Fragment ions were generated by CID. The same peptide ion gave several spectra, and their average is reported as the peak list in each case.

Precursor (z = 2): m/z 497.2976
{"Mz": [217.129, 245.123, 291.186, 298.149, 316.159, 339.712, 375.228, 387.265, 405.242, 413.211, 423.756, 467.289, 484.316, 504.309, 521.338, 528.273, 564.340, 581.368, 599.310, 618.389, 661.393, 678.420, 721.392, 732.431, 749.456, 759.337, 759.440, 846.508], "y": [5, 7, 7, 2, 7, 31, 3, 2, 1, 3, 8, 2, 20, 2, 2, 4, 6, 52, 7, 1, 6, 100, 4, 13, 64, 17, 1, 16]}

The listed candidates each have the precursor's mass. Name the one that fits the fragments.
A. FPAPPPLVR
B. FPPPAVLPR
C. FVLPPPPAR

A

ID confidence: almost certain, 99%
Matched peaks:
mz,ion
387.27,y3
484.32,y4
581.37,y5
291.19,y5++
678.42,y6
339.71,y6++
749.46,y7
375.23,y7++
846.51,y8
423.76,y8++
245.12,b2
316.16,b3
413.21,b4
467.29,y4-NH3
564.34,y5-NH3
661.39,y6-NH3
732.43,y7-NH3
298.15,b3-H2O
217.13,a2
405.24,internal-PPPL
504.31,internal-PPPLV